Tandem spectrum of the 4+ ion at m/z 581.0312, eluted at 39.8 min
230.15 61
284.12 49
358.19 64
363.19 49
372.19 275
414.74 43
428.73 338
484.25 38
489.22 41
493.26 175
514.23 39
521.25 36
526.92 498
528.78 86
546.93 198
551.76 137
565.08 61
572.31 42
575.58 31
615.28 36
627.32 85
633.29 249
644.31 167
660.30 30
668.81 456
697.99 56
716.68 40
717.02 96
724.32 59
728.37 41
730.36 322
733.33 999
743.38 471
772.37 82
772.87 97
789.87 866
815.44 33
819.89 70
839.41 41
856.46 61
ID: TKPADMVIEAYGHGQRTFGEN
Reliability: highly likely
Explained intensity: 85%
Backbone bonds with an ion: 8 of 20
Source protein: Pyridoxal phosphate homeostasis protein (PLPBP, O94903)
Position in protein: 48-68
Protein's organism: Homo sapiens
Cleavage: one end was not made by the enzyme
Residues whose order the peaks leave open: T1-K2, P3-M6, G12-E20
What each peak is: [(230.15, "b2+"), (284.12, "int PAD"), (363.19, "b7-H2O++"), (372.19, "b7++"), (428.73, "b8++"), (484.25, "b9-H2O++"), (489.22, "y13+++"), (493.26, "b9++"), (514.23, "int PADMV"), (526.92, "y14+++"), (528.78, "b10++"), (551.76, "y10++"), (627.32, "int PADMVI"), (633.29, "y11++"), (644.31, "b6+"), (660.30, "y12-NH3++"), (668.81, "y12++"), (697.99, "y19+++"), (724.32, "y13-H2O++"), (730.36, "b20+++"), (733.33, "y13++"), (743.38, "b7+"), (789.87, "y14++"), (839.41, "y15++"), (856.46, "b8+")]

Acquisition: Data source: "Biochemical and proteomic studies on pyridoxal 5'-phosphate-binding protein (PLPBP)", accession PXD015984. Organism(s): Homo sapiens. Conditions of this sample: treatment: DSSO cross-linking. Digestion protease: trypsin. Measured on Orbitrap Fusion ETD (CID).